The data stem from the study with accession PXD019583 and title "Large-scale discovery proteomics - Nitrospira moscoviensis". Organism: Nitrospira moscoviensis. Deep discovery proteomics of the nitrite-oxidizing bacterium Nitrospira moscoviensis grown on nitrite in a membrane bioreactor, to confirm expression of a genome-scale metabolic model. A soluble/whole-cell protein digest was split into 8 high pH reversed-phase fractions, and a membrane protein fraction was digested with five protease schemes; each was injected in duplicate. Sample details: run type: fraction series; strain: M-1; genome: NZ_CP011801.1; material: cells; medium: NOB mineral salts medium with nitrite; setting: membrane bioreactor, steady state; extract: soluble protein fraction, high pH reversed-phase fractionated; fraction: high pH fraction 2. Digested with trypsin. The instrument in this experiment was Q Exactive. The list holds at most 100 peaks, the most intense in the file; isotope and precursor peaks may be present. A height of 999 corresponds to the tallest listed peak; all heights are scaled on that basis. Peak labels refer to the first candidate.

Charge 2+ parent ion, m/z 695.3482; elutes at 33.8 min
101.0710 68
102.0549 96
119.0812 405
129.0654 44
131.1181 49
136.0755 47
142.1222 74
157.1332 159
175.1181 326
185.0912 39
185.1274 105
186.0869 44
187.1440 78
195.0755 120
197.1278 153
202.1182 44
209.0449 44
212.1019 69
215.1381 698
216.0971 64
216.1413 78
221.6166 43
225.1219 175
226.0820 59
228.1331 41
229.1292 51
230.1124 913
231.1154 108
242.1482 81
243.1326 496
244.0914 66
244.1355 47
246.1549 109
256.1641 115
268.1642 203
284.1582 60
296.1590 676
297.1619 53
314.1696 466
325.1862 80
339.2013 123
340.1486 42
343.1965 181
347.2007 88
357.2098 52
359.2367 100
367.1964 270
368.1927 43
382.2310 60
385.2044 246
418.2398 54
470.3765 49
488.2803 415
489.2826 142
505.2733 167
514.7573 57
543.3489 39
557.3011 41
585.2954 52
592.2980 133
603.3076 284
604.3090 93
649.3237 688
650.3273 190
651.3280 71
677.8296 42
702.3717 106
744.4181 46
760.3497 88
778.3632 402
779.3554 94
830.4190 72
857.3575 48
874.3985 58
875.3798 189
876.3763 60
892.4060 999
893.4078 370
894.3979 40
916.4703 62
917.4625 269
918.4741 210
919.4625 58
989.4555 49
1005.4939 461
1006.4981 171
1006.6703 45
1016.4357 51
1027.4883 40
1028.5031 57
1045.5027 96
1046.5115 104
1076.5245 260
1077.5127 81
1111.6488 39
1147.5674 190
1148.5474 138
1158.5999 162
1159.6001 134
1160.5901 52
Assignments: [(175.12, "y1 +R"), (246.15, "y2 +A"), (347.20, "y3 +T"), (418.24, "y4 +A"), (505.27, "y5 +S"), (592.30, "y6 +S"), (649.32, "y7 +G"), (778.36, "y8 +E"), (892.41, "y9 +N"), (1005.49, "y10 +L"), (1076.52, "y11 +A"), (1147.57, "y12 +A"), (243.13, "b2 +EL"), (314.17, "b3 +A"), (385.20, "b4 +A"), (229.13, "y2-NH3"), (760.35, "y8-H2O"), (874.40, "y9-H2O"), (875.38, "y9-NH3"), (225.12, "b2-H2O"), (296.16, "b3-H2O"), (367.20, "b4-H2O"), (102.05, "a1"), (215.14, "a2"), (357.21, "a4"), (157.13, "int(LA-CO)"), (185.13, "int(LA)"), (216.10, "int(NE-CO)"), (226.08, "int(NE-H2O)"), (228.13, "int(LN)"), (244.09, "int(NE)"), (256.16, "int(LAA)"), (216.14, "a2 isotope"), (244.14, "b2 isotope"), (297.16, "b3-H2O isotope"), (650.33, "y7 isotope"), (651.33, "y7 2nd isotope"), (876.38, "y9-NH3 isotope"), (893.41, "y9 isotope"), (1006.50, "y10 isotope")]
Suggested sequence: ELAALNEGSSATAR [0.99]
Mass error: -5.6 ppm; Matched intensity: 58%; Cleavages seen: 12 of 13; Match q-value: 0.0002; Protein: RNA polymerase sigma factor (rpoE, A0A0K2GA48); Location: 187-200; Organism: Nitrospira moscoviensis; Order taken from the database: E1-L2